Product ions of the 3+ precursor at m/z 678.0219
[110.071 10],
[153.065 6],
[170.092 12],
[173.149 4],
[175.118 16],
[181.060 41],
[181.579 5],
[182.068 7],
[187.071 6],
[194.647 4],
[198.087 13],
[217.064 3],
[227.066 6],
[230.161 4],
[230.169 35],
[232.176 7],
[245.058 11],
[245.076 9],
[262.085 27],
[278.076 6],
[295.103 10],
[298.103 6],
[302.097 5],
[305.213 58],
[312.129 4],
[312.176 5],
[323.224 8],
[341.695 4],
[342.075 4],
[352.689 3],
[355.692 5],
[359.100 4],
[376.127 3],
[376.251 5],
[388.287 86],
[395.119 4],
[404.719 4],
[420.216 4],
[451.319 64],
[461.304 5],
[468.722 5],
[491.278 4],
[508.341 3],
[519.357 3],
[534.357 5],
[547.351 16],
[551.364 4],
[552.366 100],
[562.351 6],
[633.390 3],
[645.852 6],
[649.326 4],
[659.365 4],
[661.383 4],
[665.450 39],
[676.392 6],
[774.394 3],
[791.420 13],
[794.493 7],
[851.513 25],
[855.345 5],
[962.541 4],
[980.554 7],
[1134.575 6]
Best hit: NM[Oxidation]NK[TMTpro]EDEGEITK[TMTpro]
Confidence: firm
PTMs: oxidation on M2, a TMTpro tag on K4 and a TMTpro tag on K12
Chemical formula: C72[13C]14H144N18[15N]4O31S
Mass error: -0.0 ppm
Taxon: Mus musculus
Neutral mass: 2031.044 Da
Residues whose order the peaks leave open: N1-M2, E5-D6
Assignments:
mz,ion
451.32,y1
552.37,y2
665.45,y3
794.49,y4
851.51,y5
980.55,y6
262.09,b2
376.13,b3
404.72,b4++
534.36,y2-H2O
962.54,y6-H2O
198.09,b2-CH4SO
245.06,b2-NH3
312.13,b3-CH4SO
359.10,b3-NH3
302.10,DEG internal
676.39,NK[TMTpro]E internal
791.42,NK[TMTpro]ED internal
305.21,intact tag

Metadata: organism=Mus musculus. Recorded for this sample: material: chondrocytes; extract: total protein (unenriched); fraction: 11. Proteins were cut into peptides with trypsin. The instrument was Orbitrap Fusion Lumos.